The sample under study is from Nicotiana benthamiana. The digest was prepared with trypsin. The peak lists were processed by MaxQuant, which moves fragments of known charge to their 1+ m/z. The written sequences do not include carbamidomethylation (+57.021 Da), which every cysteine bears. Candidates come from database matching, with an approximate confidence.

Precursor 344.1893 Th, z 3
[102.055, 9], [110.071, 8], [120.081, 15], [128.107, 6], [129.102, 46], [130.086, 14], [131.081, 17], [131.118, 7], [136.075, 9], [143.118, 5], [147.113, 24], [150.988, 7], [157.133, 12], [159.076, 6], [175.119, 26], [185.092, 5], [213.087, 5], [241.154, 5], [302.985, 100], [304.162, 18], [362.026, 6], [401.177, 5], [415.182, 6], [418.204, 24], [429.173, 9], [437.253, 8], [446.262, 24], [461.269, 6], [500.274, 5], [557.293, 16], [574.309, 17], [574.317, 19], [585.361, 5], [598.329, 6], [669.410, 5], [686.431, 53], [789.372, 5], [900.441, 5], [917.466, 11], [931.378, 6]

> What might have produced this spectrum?
LKEELNER
P(correct): 0.99
Not ruled out: none found

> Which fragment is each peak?
175.119 = y1; 304.162 = y2; 418.204 = y3; 789.372 = y6; 917.466 = y7; 500.274 = b4; 401.177 = y3-NH3; 900.441 = y7-NH3; 102.055 = Imm-E

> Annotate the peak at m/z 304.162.
Assignment for m/z 304.162: y2, i.e. the last 2 residues (ER), charge 1+.

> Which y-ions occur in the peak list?
y1, y2, y3, y6 and y7.

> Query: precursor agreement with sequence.
Since the calculated m/z is 344.1891, the error works out to +0.6 ppm.